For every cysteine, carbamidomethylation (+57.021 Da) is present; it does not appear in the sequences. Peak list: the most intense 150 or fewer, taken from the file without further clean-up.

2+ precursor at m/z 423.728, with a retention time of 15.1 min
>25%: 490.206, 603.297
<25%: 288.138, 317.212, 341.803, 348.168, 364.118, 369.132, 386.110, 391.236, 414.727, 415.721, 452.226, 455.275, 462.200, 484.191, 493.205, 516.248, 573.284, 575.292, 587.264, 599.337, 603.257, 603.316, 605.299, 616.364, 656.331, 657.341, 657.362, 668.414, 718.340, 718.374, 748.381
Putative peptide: SRMDLPK (85%) or other (15%)
Modified residues: none
Formula: C35H63N11O11S
Calculated mass: 845.4429 Da
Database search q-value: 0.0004
Protein match: Anthranilate synthase component 1 (trpE, A0A0H3C9J6)
Species: Caulobacter vibrioides
Measured neutral mass: 845.441 Da
Order not fixed by the main ion series: S1-R2, M3-D4, P6-K7
Marked peaks: 414.727 -> p-H2O^2 | 490.206 -> b4 | 603.297 -> b5 | 603.316 -> y5

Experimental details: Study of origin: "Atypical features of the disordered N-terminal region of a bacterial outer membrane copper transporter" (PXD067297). Sampled organism(s): Caulobacter vibrioides NA1000. Experimental condition: strain: NA1000; medium: PYE. The peptides come from proteins digested with trypsin. Data were collected on timsTOF Pro.